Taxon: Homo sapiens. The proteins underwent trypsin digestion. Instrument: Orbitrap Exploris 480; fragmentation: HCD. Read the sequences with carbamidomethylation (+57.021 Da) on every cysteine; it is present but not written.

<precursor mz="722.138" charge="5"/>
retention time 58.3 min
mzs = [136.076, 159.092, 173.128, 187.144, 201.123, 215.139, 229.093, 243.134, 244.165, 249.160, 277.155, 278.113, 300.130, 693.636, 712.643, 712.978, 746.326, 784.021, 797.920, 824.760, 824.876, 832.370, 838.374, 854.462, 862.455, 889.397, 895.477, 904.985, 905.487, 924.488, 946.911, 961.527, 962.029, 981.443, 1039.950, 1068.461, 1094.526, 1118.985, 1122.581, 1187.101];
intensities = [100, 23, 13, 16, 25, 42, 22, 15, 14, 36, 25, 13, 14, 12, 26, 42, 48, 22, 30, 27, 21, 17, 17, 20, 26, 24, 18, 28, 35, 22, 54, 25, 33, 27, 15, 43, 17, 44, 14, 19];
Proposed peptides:
1. NNAGFLSYNIYLTGWDESQANHFAVHHDEEK | 90%
Modified residues: none | Elemental formula: C161H224N44O52 | Intensity explained: 68% | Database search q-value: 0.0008 | Species: Homo sapiens
Fragment annotation: 824.88: y14 2+ | 889.40: y15 2+ | 946.91: y16 2+ | 1039.95: y17 2+ | 693.64: y17 3+ | 1068.46: y18 2+ | 712.64: y18 3+ | 1118.99: y19 2+ | 746.33: y19 3+ | 784.02: y20 3+ | 838.37: y21 3+ | 229.09: b2 | 300.13: b3 | 981.44: b9 | 1094.53: b10 | 173.13: int. LS-CO | 187.14: int. LT-CO | 201.12: int. LS | 215.14: int. LT | 249.16: int. IY-CO | 277.16: int. IY | 278.11: int. YN | 136.08: Imm-Y | 159.09: Imm-W | 712.98: y18 3+ 13C